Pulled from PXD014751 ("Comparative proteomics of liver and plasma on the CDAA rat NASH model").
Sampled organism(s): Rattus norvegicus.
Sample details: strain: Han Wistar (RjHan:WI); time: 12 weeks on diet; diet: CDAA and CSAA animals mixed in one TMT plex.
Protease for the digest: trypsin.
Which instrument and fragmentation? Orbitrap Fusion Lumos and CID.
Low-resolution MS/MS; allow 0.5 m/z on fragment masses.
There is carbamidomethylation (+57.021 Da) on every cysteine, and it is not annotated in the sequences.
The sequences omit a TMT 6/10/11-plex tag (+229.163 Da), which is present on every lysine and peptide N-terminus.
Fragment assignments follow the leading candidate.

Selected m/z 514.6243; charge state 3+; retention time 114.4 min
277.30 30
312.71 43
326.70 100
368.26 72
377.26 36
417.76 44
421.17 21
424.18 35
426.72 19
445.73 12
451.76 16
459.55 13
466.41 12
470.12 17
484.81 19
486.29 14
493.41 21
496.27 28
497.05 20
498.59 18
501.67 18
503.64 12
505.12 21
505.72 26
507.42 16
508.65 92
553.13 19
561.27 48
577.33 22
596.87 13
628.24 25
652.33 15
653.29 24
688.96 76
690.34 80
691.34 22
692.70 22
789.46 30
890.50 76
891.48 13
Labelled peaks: 421.17 y4+ | 577.33 y5+ +R | 690.34 y6+ +L | 789.46 y7+ +V | 890.50 y8+ +T | 445.73 y8++ | 628.24 y11++ +HEV | 424.18 b2+ +GH | 277.30 b3++ +E | 652.33 b4+ +V | 326.70 b4++ | 377.26 b5++ +T | 426.72 b6++ +V | 561.27 b8++ +LR | 653.29 b10++ +PS | 688.96 b11++ +A | 486.29 y9-H2O++ | 417.76 b6-H2O++ | 508.65 prec-H2O+++ | 691.34 y6+ iso1 | 891.48 y8+ iso1
Top candidate: GHEVTVLRPSAF
Match probability: 99%
Formula: C67[13C]4H113N18[15N]O19
Theoretical neutral mass: 1540.8565 Da
Explained intensity: 66%
Cleavages seen: 10 of 11
Protein match: UDP-glucuronosyltransferase 2B15 (Ugt2b15, P36511)
Organism: Rattus norvegicus
Specificity: one end was not made by the enzyme